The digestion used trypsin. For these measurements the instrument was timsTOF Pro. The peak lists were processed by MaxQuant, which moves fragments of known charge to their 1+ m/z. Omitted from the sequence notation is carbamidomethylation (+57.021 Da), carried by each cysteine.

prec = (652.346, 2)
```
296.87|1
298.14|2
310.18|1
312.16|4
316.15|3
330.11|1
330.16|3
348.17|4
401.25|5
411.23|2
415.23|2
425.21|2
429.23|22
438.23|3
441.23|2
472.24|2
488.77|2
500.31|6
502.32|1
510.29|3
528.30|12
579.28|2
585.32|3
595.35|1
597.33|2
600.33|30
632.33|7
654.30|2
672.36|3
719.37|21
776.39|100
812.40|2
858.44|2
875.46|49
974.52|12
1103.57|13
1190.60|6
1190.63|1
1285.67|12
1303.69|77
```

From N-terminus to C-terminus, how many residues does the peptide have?
12 residues long.

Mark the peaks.
632.33 [y6], 719.37 [y7], 776.39 [y8], 875.46 [y9], 438.23 [y9^2], 1103.57 [y11], 316.15 [b2], 429.23 [b3], 528.30 [b4], 585.32 [b5], 672.36 [b6], 858.44 [b8], 579.28 [b11^2], 298.14 [b2-18], 411.23 [b3-18], 510.29 [b4-18], 401.25 [a3], 1303.69 [p]

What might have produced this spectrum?
K(lac)DLVGSDALDAK, 90%

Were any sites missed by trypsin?
No site was missed.